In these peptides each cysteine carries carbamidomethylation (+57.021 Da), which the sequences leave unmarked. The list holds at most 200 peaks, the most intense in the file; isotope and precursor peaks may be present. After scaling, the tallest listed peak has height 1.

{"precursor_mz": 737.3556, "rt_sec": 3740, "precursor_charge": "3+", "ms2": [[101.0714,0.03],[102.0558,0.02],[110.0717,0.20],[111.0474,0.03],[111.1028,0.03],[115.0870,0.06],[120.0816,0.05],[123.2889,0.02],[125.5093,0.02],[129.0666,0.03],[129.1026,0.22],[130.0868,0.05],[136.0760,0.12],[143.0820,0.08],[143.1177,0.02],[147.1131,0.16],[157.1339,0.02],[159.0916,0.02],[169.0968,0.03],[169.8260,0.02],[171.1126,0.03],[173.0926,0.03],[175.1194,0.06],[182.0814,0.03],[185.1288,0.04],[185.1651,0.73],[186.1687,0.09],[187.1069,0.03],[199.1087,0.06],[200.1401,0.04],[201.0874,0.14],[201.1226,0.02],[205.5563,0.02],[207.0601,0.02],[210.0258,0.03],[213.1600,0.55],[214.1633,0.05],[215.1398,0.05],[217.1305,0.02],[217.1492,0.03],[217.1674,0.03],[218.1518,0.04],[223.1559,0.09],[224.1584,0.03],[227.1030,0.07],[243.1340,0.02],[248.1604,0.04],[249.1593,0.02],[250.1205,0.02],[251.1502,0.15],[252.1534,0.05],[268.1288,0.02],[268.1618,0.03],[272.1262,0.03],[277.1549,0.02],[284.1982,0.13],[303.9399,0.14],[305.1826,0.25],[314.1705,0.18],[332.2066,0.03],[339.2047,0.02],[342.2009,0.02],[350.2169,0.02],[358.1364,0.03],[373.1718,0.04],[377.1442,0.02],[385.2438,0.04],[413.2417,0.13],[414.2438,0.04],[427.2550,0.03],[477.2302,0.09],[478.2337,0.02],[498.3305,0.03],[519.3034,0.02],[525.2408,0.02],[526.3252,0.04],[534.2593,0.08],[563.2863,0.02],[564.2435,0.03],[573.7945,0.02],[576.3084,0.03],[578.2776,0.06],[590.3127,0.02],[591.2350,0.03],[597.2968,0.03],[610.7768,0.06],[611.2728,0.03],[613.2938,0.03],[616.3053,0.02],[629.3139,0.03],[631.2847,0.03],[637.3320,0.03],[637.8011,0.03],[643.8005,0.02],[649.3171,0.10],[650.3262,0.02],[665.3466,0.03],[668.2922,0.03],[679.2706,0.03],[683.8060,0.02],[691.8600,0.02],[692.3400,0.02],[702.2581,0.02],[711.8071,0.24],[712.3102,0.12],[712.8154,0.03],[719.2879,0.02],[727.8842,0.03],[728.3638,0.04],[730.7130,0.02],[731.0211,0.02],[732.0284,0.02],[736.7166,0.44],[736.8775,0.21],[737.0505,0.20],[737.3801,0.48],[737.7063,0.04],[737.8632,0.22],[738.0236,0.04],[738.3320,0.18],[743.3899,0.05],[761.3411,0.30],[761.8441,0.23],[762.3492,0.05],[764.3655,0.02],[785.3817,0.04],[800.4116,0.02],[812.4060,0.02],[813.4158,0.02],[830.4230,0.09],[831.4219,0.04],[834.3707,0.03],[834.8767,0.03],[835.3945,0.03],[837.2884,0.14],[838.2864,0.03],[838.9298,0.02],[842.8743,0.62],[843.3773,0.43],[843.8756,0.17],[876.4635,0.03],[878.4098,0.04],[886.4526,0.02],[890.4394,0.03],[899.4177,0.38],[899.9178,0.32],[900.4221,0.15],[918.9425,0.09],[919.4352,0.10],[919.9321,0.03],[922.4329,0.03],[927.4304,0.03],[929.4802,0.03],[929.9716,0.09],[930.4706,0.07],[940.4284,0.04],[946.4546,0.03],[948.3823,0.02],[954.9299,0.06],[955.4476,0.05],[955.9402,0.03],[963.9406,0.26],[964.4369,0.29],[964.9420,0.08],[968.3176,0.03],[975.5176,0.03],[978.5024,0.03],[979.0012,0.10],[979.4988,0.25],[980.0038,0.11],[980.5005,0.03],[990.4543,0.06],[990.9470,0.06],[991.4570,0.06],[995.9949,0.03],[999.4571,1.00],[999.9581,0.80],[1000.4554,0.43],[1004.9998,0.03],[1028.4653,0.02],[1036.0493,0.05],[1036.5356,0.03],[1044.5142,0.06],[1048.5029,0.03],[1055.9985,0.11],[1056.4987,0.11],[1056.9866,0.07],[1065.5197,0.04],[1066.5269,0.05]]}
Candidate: VLAELYVSDREGNDATGDGTK (0.99)
Modified residues: none
Calculated monoisotopic mass: 2209.0499 Da
Precursor mass error: -2.2 ppm
Intensity explained: 59%
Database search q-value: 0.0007
Protein match: Asparagine--tRNA ligase, cytoplasmic (Nars1, Q8BP47)
Location: 13-33
Protein's organism: Mus musculus
Precursor neutral mass: 2209.045 Da
Order not shown by the fragments: R10-D14, G17-D18
Peak annotations: 147.1131 y1, 248.1604 y2, 305.1826 y3, 477.2302 y5, 578.2776 y6, 649.3171 y7, 610.7768 y12^2, 668.2922 y13^2, 711.8071 y14^2, 761.3411 y15^2, 842.8743 y16^2, 899.4177 y17^2, 963.9406 y18^2, 999.4571 y19^2, 1055.9985 y20^2, 213.1600 b2, 284.1982 b3, 413.2417 b4, 526.3252 b5, 129.1026 y1-H2O, 130.0868 y1-NH3, 834.3707 y16-NH3^2, 954.9299 y18-H2O^2, 990.4543 y19-H2O^2, 185.1651 a2, 385.2438 a4, 498.3305 a5, 157.1339 internal-LA-CO, 169.0968 internal-VS-H2O, 173.0926 internal-AT, 185.1288 internal-LA, 187.1069 internal-VS, 201.0874 internal-AE, 215.1398 internal-EL-CO, 243.1340 internal-EL, 249.1593 internal-LY-CO, 277.1549 internal-LY, 314.1705 internal-LAE, 358.1364 internal-GNDA, 427.2550 internal-LAEL, 102.0558 immonium E, 136.0760 immonium Y, 186.1687 a2 13C, 214.1633 b2 13C, 414.2438 b4 13C, 478.2337 y5 13C, 611.2728 y12^2 13C, 650.3262 y7 13C, 712.3102 y14^2 13C, 712.8154 y14^2 13C2, 761.8441 y15^2 13C, 762.3492 y15^2 13C2, 834.8767 y16-NH3^2 13C, 843.3773 y16^2 13C, 843.8756 y16^2 13C2, 899.9178 y17^2 13C, 900.4221 y17^2 13C2, 964.4369 y18^2 13C, 964.9420 y18^2 13C2, 999.9581 y19^2 13C, 1000.4554 y19^2 13C2, 1056.4987 y20^2 13C

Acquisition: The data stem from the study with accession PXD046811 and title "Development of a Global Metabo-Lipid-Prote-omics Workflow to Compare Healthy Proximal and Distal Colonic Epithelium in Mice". The sample originates from Mus musculus. Sample conditions: genotype: wild type; health: healthy. The protease used was trypsin. Instrument and fragmentation method: Q Exactive HF-X, HCD.